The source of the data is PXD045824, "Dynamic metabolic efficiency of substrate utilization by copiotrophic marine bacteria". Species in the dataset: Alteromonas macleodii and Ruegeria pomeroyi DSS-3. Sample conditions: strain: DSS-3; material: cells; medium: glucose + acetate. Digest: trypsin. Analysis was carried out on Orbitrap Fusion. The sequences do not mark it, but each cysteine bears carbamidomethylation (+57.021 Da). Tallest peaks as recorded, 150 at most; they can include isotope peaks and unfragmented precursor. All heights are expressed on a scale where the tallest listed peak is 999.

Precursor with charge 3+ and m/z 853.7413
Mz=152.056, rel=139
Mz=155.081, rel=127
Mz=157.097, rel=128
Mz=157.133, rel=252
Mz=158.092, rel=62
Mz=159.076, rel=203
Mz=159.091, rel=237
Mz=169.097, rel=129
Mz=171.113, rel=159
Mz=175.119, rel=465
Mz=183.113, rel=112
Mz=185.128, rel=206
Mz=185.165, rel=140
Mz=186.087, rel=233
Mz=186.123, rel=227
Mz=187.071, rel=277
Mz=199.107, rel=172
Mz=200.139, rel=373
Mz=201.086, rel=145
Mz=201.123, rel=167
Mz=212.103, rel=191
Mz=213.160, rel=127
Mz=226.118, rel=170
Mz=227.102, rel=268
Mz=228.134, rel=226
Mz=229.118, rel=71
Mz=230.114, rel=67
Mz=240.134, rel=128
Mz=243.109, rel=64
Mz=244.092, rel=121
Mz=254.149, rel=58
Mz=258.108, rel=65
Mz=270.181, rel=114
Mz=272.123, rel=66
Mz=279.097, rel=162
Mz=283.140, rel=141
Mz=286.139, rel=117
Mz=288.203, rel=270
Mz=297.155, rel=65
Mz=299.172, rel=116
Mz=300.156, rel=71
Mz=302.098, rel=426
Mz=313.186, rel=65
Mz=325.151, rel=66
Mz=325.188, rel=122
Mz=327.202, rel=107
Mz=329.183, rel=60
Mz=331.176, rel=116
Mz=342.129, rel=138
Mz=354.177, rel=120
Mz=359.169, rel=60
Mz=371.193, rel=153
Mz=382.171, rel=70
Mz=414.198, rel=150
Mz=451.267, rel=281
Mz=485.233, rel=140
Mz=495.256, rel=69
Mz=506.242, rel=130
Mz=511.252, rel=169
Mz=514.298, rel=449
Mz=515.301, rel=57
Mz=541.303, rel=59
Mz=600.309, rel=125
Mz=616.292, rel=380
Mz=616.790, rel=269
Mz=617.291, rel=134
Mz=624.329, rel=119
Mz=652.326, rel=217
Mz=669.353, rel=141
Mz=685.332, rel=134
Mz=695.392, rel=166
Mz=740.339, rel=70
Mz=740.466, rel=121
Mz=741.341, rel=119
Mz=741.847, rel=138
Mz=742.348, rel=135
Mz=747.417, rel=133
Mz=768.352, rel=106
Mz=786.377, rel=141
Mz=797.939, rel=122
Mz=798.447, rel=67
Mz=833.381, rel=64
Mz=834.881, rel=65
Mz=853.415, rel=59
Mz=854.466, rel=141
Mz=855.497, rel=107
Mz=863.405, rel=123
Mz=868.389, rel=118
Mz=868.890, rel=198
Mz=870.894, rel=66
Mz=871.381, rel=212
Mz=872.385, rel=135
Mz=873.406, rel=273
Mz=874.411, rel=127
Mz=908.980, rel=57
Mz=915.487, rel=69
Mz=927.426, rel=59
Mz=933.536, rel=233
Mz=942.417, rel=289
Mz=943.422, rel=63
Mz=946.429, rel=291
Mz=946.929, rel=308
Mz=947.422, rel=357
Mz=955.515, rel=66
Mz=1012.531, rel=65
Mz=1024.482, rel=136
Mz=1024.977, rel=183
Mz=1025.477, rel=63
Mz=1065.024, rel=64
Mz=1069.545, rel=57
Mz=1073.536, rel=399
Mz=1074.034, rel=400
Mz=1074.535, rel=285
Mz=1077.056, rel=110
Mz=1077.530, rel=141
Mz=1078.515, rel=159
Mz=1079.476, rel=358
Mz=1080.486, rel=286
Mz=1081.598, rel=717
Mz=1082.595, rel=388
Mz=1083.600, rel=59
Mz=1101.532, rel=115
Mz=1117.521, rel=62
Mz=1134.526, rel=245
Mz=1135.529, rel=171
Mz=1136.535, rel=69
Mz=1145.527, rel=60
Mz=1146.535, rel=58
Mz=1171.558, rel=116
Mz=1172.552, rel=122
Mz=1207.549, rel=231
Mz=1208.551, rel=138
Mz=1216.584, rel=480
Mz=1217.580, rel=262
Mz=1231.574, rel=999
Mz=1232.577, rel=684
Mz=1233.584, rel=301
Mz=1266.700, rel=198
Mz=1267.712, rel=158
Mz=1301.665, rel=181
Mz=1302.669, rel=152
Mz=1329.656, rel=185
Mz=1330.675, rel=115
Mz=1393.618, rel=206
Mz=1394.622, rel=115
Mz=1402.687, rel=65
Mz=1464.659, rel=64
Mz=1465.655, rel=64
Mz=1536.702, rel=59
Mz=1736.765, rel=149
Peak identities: 175.119 (y1) | 506.242 (y4) | 740.339 (y6) | 871.381 (y7) | 942.417 (y8) | 1079.476 (y9) | 1207.549 (y10) | 1393.618 (y11) | 1464.659 (y12) | 768.352 (y13++) | 868.389 (y15++) | 946.429 (y17++) | 1024.482 (y19++) | 1145.527 (y22++) | 171.113 (b2) | 270.181 (b3) | 327.202 (b4) | 158.092 (y1-NH3) | 495.256 (b6-NH3) | 159.091 (imm W) | 868.890 (y15++ isotope) | 872.385 (y7 isotope) | 943.422 (y8 isotope) | 946.929 (y17++ isotope) | 1024.977 (y19++ isotope) | 1025.477 (y19++ 2nd isotope) | 1080.486 (y9 isotope) | 1208.551 (y10 isotope) | 1394.622 (y11 isotope) | 1465.655 (y12 isotope)
Top hit: LGVGGQGVGVAEAAWQHAMAYAMER
ID confidence: fairly confident
PTMs: none | Molecular formula: C111H171N33O33S2 | Calculated mass: 2558.2158 Da | Precursor mass error: -5.4 ppm | Intensity explained: 20% | Bond coverage: 16 of 24 | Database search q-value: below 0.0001 | Protein match: 3-methylmercaptopropionyl-CoA dehydrogenase (SPO0298, Q5LX82) | Protein's organism: Ruegeria pomeroyi